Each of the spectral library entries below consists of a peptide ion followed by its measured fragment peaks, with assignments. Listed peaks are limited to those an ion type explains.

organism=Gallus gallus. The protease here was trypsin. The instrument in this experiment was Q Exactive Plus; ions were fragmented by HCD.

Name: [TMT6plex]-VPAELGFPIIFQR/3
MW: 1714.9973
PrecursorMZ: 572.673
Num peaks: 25
102.055 3 Imm-E
120.081 100 Imm-F
175.118 15 y1
183.149 30 PI-CO internal
211.143 19 PI internal
230.169 20 whole tag
276.133 4 FQ internal
286.151 4 y2-NH3
301.243 11 a1
303.178 3 y2
324.226 4 PII internal
329.237 46 b1
387.235 8 y6++
433.218 7 y3-NH3
450.243 16 y3
471.295 3 FPII internal
497.322 12 b3
563.328 35 y4
598.376 6 a4
626.369 59 b4
676.411 25 y5
739.451 11 b5
773.463 71 y6
796.472 49 b6
943.539 5 b7
Probability: 0.99

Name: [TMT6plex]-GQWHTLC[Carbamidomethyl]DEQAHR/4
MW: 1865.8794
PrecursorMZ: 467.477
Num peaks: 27
101.071 18 Imm-Q
102.055 27 Imm-E
110.071 100 Imm-H
133.043 24 Imm-C(cam)
156.592 17 y2++
158.092 12 y1-NH3
159.092 18 Imm-W
175.119 77 y1
209.103 10 AH internal
230.170 18 whole tag
247.628 11 y4-NH3++
312.178 35 y2
369.697 47 b4++
383.214 51 y3
387.254 11 a2
411.216 58 b5-H2O++
415.250 36 b2
420.221 61 b5++
476.763 15 b6++
494.247 27 y4-NH3
511.274 40 y4
556.778 13 b7++
573.335 18 a3
601.328 29 b3
605.284 36 b8-H2O++
614.291 31 b8++
678.813 10 b9++
Probability: 0.99